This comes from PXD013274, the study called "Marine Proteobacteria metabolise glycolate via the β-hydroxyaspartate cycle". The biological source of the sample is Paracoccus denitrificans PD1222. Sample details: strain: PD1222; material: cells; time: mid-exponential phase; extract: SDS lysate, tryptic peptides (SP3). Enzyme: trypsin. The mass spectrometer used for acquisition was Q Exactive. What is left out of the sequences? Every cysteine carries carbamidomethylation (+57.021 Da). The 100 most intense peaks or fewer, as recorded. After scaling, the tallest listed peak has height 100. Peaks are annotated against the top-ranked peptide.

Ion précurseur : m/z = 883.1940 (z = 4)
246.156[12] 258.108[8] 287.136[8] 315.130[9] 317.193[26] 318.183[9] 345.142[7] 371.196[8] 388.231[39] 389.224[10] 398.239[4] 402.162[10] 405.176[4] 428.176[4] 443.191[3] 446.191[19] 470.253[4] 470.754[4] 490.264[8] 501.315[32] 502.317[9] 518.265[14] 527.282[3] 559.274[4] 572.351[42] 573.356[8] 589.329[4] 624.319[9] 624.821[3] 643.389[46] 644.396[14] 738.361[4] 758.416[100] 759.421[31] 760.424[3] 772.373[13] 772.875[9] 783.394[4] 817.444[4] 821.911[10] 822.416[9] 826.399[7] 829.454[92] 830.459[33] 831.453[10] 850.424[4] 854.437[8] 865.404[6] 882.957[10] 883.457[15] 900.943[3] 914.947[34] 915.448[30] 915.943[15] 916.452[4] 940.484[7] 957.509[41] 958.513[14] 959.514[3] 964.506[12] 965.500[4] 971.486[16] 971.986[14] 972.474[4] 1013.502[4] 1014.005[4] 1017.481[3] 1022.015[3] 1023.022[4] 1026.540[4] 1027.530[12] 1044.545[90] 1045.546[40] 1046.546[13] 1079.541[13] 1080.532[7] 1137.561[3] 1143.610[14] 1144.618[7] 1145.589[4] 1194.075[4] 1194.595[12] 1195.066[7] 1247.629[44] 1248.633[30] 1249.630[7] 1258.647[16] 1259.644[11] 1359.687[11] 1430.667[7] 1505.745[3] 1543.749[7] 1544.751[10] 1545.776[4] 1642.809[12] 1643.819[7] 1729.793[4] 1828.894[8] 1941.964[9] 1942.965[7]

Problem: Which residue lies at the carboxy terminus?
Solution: It is arginine (R).

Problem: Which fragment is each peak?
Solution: 246.16 -> y2 +AR | 317.19 -> y3 +A | 388.23 -> y4 +A | 501.32 -> y5 +L | 572.35 -> y6 +A | 643.39 -> y7 +A | 758.42 -> y8 +D | 829.45 -> y9 +A | 957.51 -> y10 +Q | 1044.55 -> y11 +S | 1143.61 -> y12 +V | 1258.65 -> y13 +D | 1359.69 -> y14 +T | 398.24 -> b4 | 527.28 -> b5 +E | 783.39 -> b7 +QQ | 854.44 -> b8 +A | 1543.75 -> b14 | 772.37 -> b14(2+) | 1642.81 -> b15 +V | 821.91 -> b15(2+) | 850.42 -> b16(2+) +G | 1828.89 -> b17 +E | 914.95 -> b17(2+) | 1941.96 -> b18 +I | 971.49 -> b18(2+) | 1022.02 -> b19(2+) +T | 1194.08 -> b22(2+) +QTD | 371.20 -> y8-NH3(2+) | 940.48 -> y10-NH3 | 470.25 -> y10-H2O(2+) | 1026.54 -> y11-H2O | 1013.50 -> b19-NH3(2+) | 258.11 -> QE internal | 287.14 -> SQA internal | 315.13 -> GQE internal | 345.14 -> QTD internal | 402.16 -> SQAD internal | 443.19 -> GQEQ internal | 446.19 -> TQTD internal | 470.75 -> y10-H2O(2+) M+1 | 502.32 -> y5 M+1 | 573.36 -> y6 M+1 | 644.40 -> y7 M+1 | 759.42 -> y8 M+1 | 760.42 -> y8 M+2 | 772.88 -> b14(2+) M+1 | 822.42 -> b15(2+) M+1 | 830.46 -> y9 M+1 | 915.45 -> b17(2+) M+1 | 915.94 -> b17(2+) M+2 | 916.45 -> b17(2+) M+3 | 958.51 -> y10 M+1 | 959.51 -> y10 M+2 | 971.99 -> b18(2+) M+1 | 1014.01 -> b19-NH3(2+) M+1 | 1045.55 -> y11 M+1 | 1046.55 -> y11 M+2 | 1144.62 -> y12 M+1 | 1259.64 -> y13 M+1 | 1544.75 -> b14 M+1 | 1643.82 -> b15 M+1 | 1942.97 -> b18 M+1

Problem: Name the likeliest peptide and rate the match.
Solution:
1. VIGQEQQAAADRFEVGEITQTDVSQADAALAAAR | 99%

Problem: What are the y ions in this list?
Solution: y2, y3, y4, y5, y6, y7, y8, y9, y10, y11, y12, y13 and y14.